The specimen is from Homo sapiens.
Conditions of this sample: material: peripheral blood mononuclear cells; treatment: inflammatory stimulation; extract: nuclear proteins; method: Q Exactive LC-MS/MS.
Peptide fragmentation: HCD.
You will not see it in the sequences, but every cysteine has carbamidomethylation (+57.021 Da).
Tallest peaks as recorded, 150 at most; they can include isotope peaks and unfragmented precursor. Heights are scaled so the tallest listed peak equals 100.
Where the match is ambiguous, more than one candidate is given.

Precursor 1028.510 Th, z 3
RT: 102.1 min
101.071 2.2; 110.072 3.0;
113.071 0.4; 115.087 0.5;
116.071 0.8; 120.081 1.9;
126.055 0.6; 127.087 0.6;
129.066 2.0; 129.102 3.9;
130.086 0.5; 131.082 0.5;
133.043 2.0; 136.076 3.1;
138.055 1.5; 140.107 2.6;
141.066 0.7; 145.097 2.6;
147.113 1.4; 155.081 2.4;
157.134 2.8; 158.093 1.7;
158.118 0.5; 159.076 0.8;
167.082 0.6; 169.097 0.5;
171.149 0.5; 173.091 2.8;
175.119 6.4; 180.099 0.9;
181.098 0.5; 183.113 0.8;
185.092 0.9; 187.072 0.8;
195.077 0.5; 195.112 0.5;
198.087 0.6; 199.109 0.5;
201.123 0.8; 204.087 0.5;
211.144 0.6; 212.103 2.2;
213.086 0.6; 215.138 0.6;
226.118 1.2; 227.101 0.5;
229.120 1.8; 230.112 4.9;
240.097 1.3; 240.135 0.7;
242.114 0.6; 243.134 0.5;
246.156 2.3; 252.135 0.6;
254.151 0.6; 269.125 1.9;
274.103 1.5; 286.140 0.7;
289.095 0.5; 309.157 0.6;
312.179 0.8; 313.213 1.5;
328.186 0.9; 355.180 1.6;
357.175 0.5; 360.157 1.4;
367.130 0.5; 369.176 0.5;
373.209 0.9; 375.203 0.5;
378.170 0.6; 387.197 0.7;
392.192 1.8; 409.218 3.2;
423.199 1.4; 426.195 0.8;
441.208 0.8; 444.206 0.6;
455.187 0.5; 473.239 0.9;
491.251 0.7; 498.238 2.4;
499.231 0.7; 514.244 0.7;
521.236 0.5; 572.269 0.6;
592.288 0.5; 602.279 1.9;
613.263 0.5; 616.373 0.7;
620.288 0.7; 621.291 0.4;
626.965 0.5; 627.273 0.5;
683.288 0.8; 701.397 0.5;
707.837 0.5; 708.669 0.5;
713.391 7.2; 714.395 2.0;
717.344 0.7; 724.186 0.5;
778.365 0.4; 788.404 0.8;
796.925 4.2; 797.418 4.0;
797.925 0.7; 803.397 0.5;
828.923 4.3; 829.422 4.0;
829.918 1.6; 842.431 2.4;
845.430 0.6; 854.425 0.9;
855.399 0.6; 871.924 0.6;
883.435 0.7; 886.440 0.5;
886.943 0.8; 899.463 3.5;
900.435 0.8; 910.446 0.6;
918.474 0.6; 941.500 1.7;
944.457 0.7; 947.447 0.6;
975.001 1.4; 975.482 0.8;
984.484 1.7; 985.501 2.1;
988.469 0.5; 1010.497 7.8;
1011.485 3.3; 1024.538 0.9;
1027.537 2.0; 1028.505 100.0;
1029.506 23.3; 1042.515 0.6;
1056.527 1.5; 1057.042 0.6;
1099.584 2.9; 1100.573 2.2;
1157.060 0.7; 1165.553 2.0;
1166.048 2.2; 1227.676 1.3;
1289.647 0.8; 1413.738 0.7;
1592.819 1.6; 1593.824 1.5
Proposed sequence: TAGAGTGEVEVVIQDPM(+15.99)GQKGTVEPQLEAR - 90%
Elemental formula: C129H215N37O48S
Calculated mass: 3082.5241 Da
Bond coverage: 13 of 29
Protein: Filamin-A (FLNA, P21333)
Species: Homo sapiens
Measured neutral mass: 3082.508 Da
Stretches of unproven order: T1-A2, A4-V11, V12-Q14, P16-Q19, G21-T22, P25-L27
What each peak is: 175.119 y1, 246.156 y2, 375.203 y3, 713.391 y6, 842.431 y7, 941.500 y8, 1099.584 y10, 1227.676 y11, 828.923 y15(2+), 886.440 y16(2+), 1056.527 y19(2+), 173.091 b2, 230.112 b3, 158.093 y1-NH3, 1024.538 y9-H2O, 796.925 y15-CH4SO(2+), 155.081 b2-H2O, 212.103 b3-H2O, 441.208 b6-H2O, 498.238 b7-H2O, 627.273 b8-H2O, 855.399 b10-H2O, 984.484 b20-NH3(2+), 1289.647 b26-H2O(2+), 145.097 a2, 286.140 int. GEV, 328.186 int. VEV, 357.175 int. IQD, 101.071 immonium Q, 714.395 y6 isotope, 829.422 y15(2+) isotope, 829.918 y15(2+) 2nd isotope, 886.943 y16(2+) isotope